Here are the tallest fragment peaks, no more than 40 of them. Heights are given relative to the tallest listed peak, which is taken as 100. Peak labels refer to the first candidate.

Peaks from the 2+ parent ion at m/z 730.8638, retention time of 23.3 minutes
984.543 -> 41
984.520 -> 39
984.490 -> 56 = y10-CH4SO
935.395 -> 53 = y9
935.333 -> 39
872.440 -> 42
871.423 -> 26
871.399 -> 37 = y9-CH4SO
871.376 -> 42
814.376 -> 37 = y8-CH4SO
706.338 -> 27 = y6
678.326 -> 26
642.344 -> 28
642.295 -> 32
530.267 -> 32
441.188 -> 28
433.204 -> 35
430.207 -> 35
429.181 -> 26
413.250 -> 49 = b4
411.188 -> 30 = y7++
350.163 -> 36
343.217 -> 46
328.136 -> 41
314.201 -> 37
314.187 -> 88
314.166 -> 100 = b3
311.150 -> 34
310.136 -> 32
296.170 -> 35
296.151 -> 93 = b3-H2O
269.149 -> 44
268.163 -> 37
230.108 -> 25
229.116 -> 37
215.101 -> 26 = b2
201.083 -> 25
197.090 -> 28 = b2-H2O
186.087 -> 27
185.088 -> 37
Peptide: (ac)-ATVVLGGDTM(ox)GPER
How sure: 90%
Other contenders: none in contention
Modified residues: acetylation on the N-terminus and oxidation on M10 | Formula: C60H101N17O23S | Theoretical neutral mass: 1459.6977 Da | Cleavages seen: 6 of 13 | Precursor neutral mass: 1459.713 Da | Order taken from the database: A1-T2, T9-R14

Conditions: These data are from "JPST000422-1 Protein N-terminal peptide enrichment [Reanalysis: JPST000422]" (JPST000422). Conditions of this sample: run type: fraction series; organism: Homo sapiens; strain: HEK293T; material: cells; extract: TrypN digest, SCX salt gradient fractionation; fraction: SCX fraction 3. Protein digestion was performed with trypsin. Spectrometer: Orbitrap Fusion Lumos.